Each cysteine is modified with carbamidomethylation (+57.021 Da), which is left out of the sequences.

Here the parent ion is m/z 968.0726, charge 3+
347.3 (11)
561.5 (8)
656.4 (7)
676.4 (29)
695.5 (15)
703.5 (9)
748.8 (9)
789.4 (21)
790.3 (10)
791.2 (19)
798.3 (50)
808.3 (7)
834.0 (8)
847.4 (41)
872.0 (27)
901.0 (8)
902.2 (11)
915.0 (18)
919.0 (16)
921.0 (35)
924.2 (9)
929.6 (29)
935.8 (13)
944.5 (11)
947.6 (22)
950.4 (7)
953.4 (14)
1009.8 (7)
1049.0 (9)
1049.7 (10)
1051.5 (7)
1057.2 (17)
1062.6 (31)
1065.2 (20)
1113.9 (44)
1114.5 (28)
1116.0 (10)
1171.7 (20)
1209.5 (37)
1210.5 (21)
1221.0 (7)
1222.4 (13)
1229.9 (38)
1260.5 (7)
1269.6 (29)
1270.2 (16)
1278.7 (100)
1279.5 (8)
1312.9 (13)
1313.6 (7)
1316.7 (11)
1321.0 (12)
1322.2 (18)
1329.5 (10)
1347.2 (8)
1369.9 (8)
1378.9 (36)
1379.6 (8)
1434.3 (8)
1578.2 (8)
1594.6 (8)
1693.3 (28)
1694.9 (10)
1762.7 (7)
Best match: HVEEEAEES(ph)EDDDVFSDALDTLSLK (99%)
Elemental formula: C118H181N28O55P
Explained intensity: 60%
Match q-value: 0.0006
Neutral mass: 2901.196 Da
Residues whose order the peaks leave open: H1-A6, S9-D13, S16-A18
What each peak is:
m/z 347.3: y3
m/z 676.4: y6
m/z 695.5: b6
m/z 703.5: y13-H2O^2
m/z 748.8: b13-H3PO4^2
m/z 789.4: y7
m/z 790.3: y7 iso1
m/z 847.4: b14^2
m/z 872.0: b15-H3PO4^2
m/z 921.0: b15^2
m/z 935.8: precursor-H3PO4^3
m/z 953.4: b8
m/z 1057.2: b18^2
m/z 1062.6: y10
m/z 1065.2: b19-H3PO4^2
m/z 1113.9: b19^2
m/z 1171.7: b20^2
m/z 1209.5: y11
m/z 1210.5: y11 iso1
m/z 1222.4: b21^2
m/z 1229.9: b22-H3PO4^2
m/z 1278.7: b22^2
m/z 1312.9: b23-H2O^2
m/z 1322.2: b23^2
m/z 1329.5: b24-H3PO4^2
m/z 1378.9: b24^2
m/z 1594.6: b13
m/z 1693.3: b14

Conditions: The sample is from Arabidopsis thaliana. Phosphoproteome analysis of Arabidopsis guard cell protoplasts from wild type and phot1-5 phot2-1 mutant, kept under red light with or without a blue light pulse. The aim is to find which H+-ATPase sites are phosphorylated in response to blue light in a phototropin-dependent way. Digestion was done with trypsin. Analysis was carried out on LTQ Orbitrap. Fragment m/z values are accurate only to about 0.5.